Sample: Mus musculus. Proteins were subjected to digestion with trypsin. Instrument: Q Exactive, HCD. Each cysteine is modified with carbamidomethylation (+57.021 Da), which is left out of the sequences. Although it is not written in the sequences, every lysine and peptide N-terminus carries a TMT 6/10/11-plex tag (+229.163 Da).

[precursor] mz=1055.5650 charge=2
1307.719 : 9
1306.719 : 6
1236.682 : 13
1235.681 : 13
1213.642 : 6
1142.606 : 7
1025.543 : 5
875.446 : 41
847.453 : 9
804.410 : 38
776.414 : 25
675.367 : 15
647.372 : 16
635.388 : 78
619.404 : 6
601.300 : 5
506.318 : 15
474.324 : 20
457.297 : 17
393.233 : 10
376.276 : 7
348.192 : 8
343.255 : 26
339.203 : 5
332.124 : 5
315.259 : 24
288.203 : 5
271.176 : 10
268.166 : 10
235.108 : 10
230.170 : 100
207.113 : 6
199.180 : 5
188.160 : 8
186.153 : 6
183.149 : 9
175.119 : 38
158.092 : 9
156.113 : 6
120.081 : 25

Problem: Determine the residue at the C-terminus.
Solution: That is arginine (R).

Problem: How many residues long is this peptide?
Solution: Residue count: 16.

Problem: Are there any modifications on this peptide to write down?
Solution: Yes. On the peptide: dioxidation on W3.

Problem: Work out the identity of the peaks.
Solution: y1 at 175.119, y2 at 288.203, y5 at 635.388, y9 at 1025.543, y11 at 1235.681, y12 at 1306.719, b1 at 343.255, b2 at 457.297, b3 at 675.367, b4 at 804.410, b5 at 875.446, b8 at 1142.606, b9 at 1213.642, y1-NH3 at 158.092, y2-NH3 at 271.176, a1 at 315.259, a3 at 647.372, a4 at 776.414, a5 at 847.453, internal SF-CO at 207.113, internal SF at 235.108, internal PLG at 268.166, internal APLG at 339.203, internal SFL at 348.192, internal PLGAFD at 601.300, Imm-F at 120.081, whole tag at 230.170, y11 M+1 at 1236.682

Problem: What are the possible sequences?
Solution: LNW[Dioxidation]EAPLGAFDSFLLR - very likely, 90%

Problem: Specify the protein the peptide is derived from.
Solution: Tenascin XB (Tnxb, A0A5F8MPH8), residues 3785 to 3800 (not unique: other genes encoding it, 1).

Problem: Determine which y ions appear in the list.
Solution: y1, y2, y5, y9, y11 and y12.